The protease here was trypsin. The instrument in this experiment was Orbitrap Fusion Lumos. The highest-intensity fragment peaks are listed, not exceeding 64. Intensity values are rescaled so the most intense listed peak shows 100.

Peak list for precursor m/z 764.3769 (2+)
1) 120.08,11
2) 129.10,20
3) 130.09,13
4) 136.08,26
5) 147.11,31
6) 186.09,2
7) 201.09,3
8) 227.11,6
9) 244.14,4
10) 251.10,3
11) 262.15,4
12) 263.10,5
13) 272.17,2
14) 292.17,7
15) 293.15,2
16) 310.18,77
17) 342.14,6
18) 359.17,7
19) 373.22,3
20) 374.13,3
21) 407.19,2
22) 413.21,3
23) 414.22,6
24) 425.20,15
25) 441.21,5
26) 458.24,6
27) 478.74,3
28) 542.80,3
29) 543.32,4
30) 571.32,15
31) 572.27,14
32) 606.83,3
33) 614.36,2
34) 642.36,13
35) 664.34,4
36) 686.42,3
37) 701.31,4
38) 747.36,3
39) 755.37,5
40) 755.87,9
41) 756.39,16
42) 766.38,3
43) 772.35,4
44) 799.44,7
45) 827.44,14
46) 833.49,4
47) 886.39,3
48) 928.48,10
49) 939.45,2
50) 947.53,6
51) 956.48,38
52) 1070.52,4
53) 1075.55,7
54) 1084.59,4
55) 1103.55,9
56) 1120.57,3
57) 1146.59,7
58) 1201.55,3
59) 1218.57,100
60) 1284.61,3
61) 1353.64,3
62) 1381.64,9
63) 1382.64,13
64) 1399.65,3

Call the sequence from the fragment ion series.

For the precursor at m/z 764.3769 in charge state 2+, the neutral mass is 1526.739 Da.

The y-ion series, read from the C-terminus, with a start of 19.018 (water plus a proton):
y1 147.11: +128.09 = K
y2 310.18: +163.07 = Y
y3 425.20: +115.02 = D
y4 572.27: +147.07 = F
y5 701.31: +129.04 = E
y6 772.35: +71.04 = A
y7 886.39: +114.04 = N
y9 1070.52: +184.13 = a gap that fits A + L/I (order open)
y11 1284.61: +214.09 = a gap that fits D + V (order open)
From the final y ion to the full peptide (MH+): 243.14 = a gap that fits D + K, or R + S (order open)

b-ion ladder, read starting at the N-terminus, from a single proton (1.007):
b2 244.14: +243.13 = a gap that fits D + K, or R + S (order open)
b3 359.17: +115.03 = D
b4 458.24: +99.07 = V
b5 571.32: +113.08 = L/I
b6 642.36: +71.04 = A
b8 827.44: +185.08 = a gap that fits A + N, or G + Q (order open)
b9 956.48: +129.04 = E
b10 1103.55: +147.07 = F
b11 1218.57: +115.02 = D
b12 1381.64: +163.07 = Y
Last b ion to MH+ minus water: 128.10 = K

These steps get as far as [gap 243.13]DVLANAEFDYK, leaving the gaps open. I and L are not distinguished.

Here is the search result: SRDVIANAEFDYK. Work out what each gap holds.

Gap 243.13 -> SR (243.133)
Total: 1526.737 Da calculated, 1526.739 Da from the precursor.

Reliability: 99%
Peak annotations: 147.11 is y1, 310.18 is y2, 425.20 is y3, 572.27 is y4, 701.31 is y5, 772.35 is y6, 886.39 is y7, 1070.52 is y9, 1284.61 is y11, 244.14 is b2, 359.17 is b3, 458.24 is b4, 571.32 is b5, 642.36 is b6, 827.44 is b8, 414.22 is b8(2+), 956.48 is b9, 478.74 is b9(2+), 1103.55 is b10, 1218.57 is b11, 1381.64 is b12, 129.10 is y1-H2O, 130.09 is y1-NH3, 292.17 is y2-H2O, 293.15 is y2-NH3, 407.19 is y3-H2O, 227.11 is b2-NH3, 342.14 is b3-NH3, 441.21 is b4-NH3, 939.45 is b9-NH3, 1201.55 is b11-NH3, 543.32 is a5, 614.36 is a6, 799.44 is a8, 928.48 is a9, 1075.55 is a10, 1353.64 is a12, 755.37 is p-H2O(2+), 186.09 is AN internal, 201.09 is AE internal, 263.10 is FD internal, 120.08 is immonium F, 136.08 is immonium Y, 755.87 is p-H2O(2+) isotope, 1382.64 is b12 isotope